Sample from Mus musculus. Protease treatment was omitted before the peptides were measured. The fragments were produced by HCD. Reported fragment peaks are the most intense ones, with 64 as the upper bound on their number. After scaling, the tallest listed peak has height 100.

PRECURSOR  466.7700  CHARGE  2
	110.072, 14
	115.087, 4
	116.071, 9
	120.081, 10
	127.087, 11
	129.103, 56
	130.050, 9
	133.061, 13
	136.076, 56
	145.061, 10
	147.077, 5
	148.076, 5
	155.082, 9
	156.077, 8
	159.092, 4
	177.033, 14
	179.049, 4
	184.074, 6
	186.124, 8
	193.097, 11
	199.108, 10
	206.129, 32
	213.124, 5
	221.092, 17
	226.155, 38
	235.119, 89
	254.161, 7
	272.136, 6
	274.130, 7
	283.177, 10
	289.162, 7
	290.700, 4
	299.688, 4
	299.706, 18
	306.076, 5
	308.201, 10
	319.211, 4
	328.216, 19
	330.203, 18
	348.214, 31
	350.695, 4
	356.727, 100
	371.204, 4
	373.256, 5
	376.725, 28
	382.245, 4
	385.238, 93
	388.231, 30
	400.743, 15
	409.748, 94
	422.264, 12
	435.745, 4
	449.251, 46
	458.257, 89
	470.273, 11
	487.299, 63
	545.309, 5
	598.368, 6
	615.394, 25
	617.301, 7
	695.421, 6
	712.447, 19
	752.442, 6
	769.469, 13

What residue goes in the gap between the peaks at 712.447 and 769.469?
It works out to 57.022, which fits glycine (G) (residue mass 57.021).

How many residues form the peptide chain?
Residue count: 8.

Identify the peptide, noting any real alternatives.
YGPKVVRN [confident, 99%]

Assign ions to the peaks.
356.73 -> y6++, 385.24 -> y7++, 458.26 -> prec-NH3++, 487.30 -> y4+, 136.08 -> imm. Y, 226.16 -> internal PK, 348.21 -> y6-NH3++, 388.23 -> y3+, 376.73 -> y7-NH3++, 615.39 -> y5+, 712.45 -> y6+, 221.09 -> b2+, 400.74 -> b7++, 769.47 -> y7+, 133.06 -> y1+, 127.09 -> internal GP-CO, 193.10 -> a2+, 470.27 -> y4-NH3+, 283.18 -> internal GPK, 308.20 -> y5++, 155.08 -> internal GP, 289.16 -> y2+, 695.42 -> y6-NH3+, 272.14 -> y2-NH3+, 598.37 -> y5-NH3+, 752.44 -> y7-NH3+, 545.31 -> b5+, 382.25 -> internal GPKV, 371.20 -> y3-NH3+, 299.69 -> y5-NH3++